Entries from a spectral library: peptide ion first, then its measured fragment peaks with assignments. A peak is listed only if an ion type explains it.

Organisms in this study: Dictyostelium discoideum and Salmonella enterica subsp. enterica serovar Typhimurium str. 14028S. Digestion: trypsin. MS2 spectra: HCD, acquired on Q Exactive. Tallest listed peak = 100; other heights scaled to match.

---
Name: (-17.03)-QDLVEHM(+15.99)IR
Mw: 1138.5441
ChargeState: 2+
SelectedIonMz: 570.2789
mass: [101.071, 102.055, 110.071, 158.093, 175.118, 227.065, 254.653, 286.651, 288.201, 312.154, 340.150, 342.166, 351.170, 368.704, 371.238, 400.707, 411.221, 425.248, 435.237, 439.221, 457.247, 508.297, 538.278, 561.276, 561.769, 572.296, 637.340, 683.329, 701.337, 705.316, 736.405, 800.402, 852.349]
intensity: [4, 12, 28, 4, 45, 4, 14, 24, 15, 19, 33, 19, 6, 5, 22, 23, 29, 13, 22, 23, 14, 46, 100, 4, 6, 52, 90, 6, 78, 13, 15, 12, 4]
ion: ["imm. Q", "imm. E", "imm. H", "y1-NH3", "y1", "b2", "y4-CH4SO^2", "y4^2", "y2", "a3", "b3", "y5-H2O^2", "y5^2", "y6-CH4SO^2", "y3-CH4SO", "y6^2", "a4", "y7-CH4SO^2", "y3", "b4", "y7^2", "y4-CH4SO", "precursor-CH4SO^2", "precursor-H2O^2", "precursor-NH3^2", "y4", "y5-CH4SO", "y5-H2O", "y5", "b6", "y6-CH4SO", "y6", "b7"]
Estimated probability: 99%

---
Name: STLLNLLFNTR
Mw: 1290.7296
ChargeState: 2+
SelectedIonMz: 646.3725
mass: [120.081, 171.076, 175.118, 189.087, 228.133, 276.167, 284.159, 302.170, 341.217, 512.265, 537.277, 650.362, 763.439, 877.484, 990.575]
intensity: [43, 12, 15, 13, 12, 12, 86, 9, 15, 8, 64, 74, 36, 100, 51]
ion: ["imm. F", "b2-H2O", "y1", "b2", "int. LN", "y2", "b3-H2O", "b3", "int. LLN", "b5-NH3", "y4", "y5", "y6", "y7", "y8"]
Estimated probability: 99%

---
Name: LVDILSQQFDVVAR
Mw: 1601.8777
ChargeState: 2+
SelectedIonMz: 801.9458
mass: [101.070, 120.080, 175.118, 185.164, 199.180, 201.122, 213.159, 215.102, 216.097, 227.174, 229.117, 246.155, 300.190, 314.207, 328.185, 342.201, 344.155, 345.222, 413.274, 429.233, 441.268, 444.291, 472.747, 525.269, 526.359, 554.352, 559.319, 572.806, 581.812, 706.385, 816.432, 817.420, 834.442, 945.479, 962.500, 1031.531, 1032.510, 1049.532, 1144.609, 1145.594, 1162.616, 1275.698, 1373.700, 1390.726]
intensity: [2, 4, 12, 40, 5, 25, 26, 2, 3, 8, 14, 13, 2, 1, 100, 14, 2, 13, 27, 1, 27, 18, 2, 3, 3, 4, 10, 1, 2, 18, 2, 3, 25, 7, 24, 3, 8, 97, 2, 4, 50, 9, 2, 20]
ion: ["imm. Q", "imm. F", "y1", "a2", "int. IL-CO", "int. LS", "b2", "int. VD", "int. SQ", "int. IL", "int. DI", "y2", "a3", "int. ILS", "b3", "int. DIL", "int. SQQ", "y3", "a4", "int. DILS", "b4", "y4", "y8-H2O^2", "y9^2", "a5", "b5", "y5", "y10-H2O^2", "y10^2", "y6", "y7-H2O", "y7-NH3", "y7", "y8-NH3", "y8", "y9-H2O", "y9-NH3", "y9", "y10-H2O", "y10-NH3", "y10", "y11", "y12-NH3", "y12"]
Estimated probability: 99%

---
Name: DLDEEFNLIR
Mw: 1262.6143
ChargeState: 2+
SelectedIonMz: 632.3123
mass: [120.080, 175.118, 200.138, 201.123, 217.080, 228.132, 229.117, 245.076, 288.201, 344.143, 374.119, 401.286, 515.328, 662.393, 774.413, 791.433, 902.465, 920.480, 1018.485, 1035.505]
intensity: [24, 25, 2, 100, 4, 3, 24, 12, 7, 7, 4, 2, 10, 27, 2, 20, 2, 16, 3, 45]
ion: ["imm. F", "y1", "int. NL-CO", "a2", "int. DE-CO", "int. NL", "b2", "int. DE", "y2", "b3", "int. DEE", "y3", "y4", "y5", "y6-NH3", "y6", "y7-H2O", "y7", "y8-NH3", "y8"]
Estimated probability: 99%

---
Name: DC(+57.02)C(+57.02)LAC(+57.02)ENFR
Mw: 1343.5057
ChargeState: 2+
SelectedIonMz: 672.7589
mass: [102.055, 120.081, 133.043, 158.092, 175.119, 246.126, 248.068, 274.122, 276.064, 321.069, 322.187, 404.119, 408.104, 436.094, 436.227, 547.259, 549.179, 565.272, 725.302, 779.317, 796.338, 909.420, 1069.453]
intensity: [8, 8, 30, 3, 20, 16, 13, 2, 29, 4, 7, 3, 2, 27, 16, 3, 3, 14, 49, 2, 100, 52, 52]
ion: ["imm. E", "imm. F", "imm. C(cam)", "y1-NH3", "y1", "int. C(+57.02)L-CO", "a2", "int. C(+57.02)L", "b2", "int. C(+57.02)C(+57.02)", "y2", "int. C(+57.02)EN", "a3", "b3", "y3", "y4-H2O", "b4", "y4", "y5", "y6-NH3", "y6", "y7", "y8"]
Estimated probability: 99%

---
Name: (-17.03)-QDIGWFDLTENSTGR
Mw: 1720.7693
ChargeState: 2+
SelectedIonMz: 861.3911
mass: [159.091, 244.107, 340.148, 397.170, 555.252, 583.251, 663.300, 764.344, 877.429, 992.456, 1139.529]
intensity: [100, 29, 10, 34, 16, 45, 12, 35, 29, 64, 95]
ion: ["imm. W", "int. GW", "b3", "b4", "a5", "b5", "y6", "y7", "y8", "y9", "y10"]
Estimated probability: 99%